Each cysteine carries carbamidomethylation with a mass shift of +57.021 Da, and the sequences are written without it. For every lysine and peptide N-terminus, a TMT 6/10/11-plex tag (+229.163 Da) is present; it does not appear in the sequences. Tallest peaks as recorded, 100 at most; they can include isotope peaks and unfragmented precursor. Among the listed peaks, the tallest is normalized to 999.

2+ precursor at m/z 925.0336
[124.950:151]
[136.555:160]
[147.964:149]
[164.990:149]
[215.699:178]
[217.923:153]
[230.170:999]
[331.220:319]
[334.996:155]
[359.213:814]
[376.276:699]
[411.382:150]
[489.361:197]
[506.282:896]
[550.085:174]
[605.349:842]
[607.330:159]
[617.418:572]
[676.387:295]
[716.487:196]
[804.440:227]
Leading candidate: EFVAQNNTVQIK (99%)
Mods: only the fixed ones
Precursor mass error: +0.8 ppm
Explained intensity: 79%
Measured neutral mass: 1848.053 Da
Stretches of unproven order: N6-T8
Peak assignments:
ion	m/z
y1	376.276
y2	489.361
y3	617.418
y4	716.487
b1	359.213
b2	506.282
b3	605.349
b4	676.387
b5	804.440
a1	331.220
whole tag	230.170

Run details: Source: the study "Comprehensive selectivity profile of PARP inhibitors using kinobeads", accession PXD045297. The biological source of the sample is Homo sapiens. Kinobeads competition pull-down with PARP inhibitors (olaparib, talazoparib, niraparib) in a lysate mix of human cell lines and placenta, in a 9-point dose-response with TMT quantification. The aim is to find kinase off-targets of each inhibitor. Experimental condition: material: lysate mix of HEK293, K-562, HepG2 cells and placenta; method: kinobeads pull-down, TMT labelled. The proteins underwent trypsin digestion.